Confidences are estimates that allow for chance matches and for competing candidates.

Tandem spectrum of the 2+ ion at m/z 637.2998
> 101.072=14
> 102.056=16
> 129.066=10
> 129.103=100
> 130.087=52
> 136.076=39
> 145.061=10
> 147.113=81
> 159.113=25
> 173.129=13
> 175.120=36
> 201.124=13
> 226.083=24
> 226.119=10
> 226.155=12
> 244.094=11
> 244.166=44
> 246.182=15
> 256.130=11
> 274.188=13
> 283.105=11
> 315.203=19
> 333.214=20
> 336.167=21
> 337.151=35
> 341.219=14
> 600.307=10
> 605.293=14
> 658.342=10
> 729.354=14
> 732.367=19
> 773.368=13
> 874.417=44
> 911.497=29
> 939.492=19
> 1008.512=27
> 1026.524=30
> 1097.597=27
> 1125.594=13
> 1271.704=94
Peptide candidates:
1. ENGVTDDLDAPK 99%
Chemical formula: C52H84N14O23
Intensity explained: 43%
Bond coverage: 7 of 11
Species: Homo sapiens
Order not shown by the fragments: E1-N2, G3-V4, D7-D9
Peak identities: 147.113 y1; 244.166 y2; 315.203 y3; 658.342 y6; 773.368 y7; 874.417 y8; 244.094 b2; 129.103 y1-H2O; 130.087 y1-NH3; 226.155 y2-H2O; 226.083 b2-H2O; 283.105 b3-H2O; 102.056 a1

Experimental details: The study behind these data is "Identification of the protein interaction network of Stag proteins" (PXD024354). Source species: Homo sapiens. The study maps chromatin-bound STAG1 (SA1) interaction partners in HCT116 cells with and without acute auxin-induced RAD21 (cohesin) degradation. SA1 immunoprecipitations from untreated, auxin-treated, control siRNA and SA1 siRNA cells, plus IgG mock pulldowns, were compared by label-free quantification in three biological replicates. Sample conditions: strain: HCT116 RAD21-mAID-mClover OsTIR1; material: chromatin-bound protein immunoprecipitate. Protein cleavage by trypsin. Measured on Q Exactive. Note that fragments of known charge are reported as if singly charged.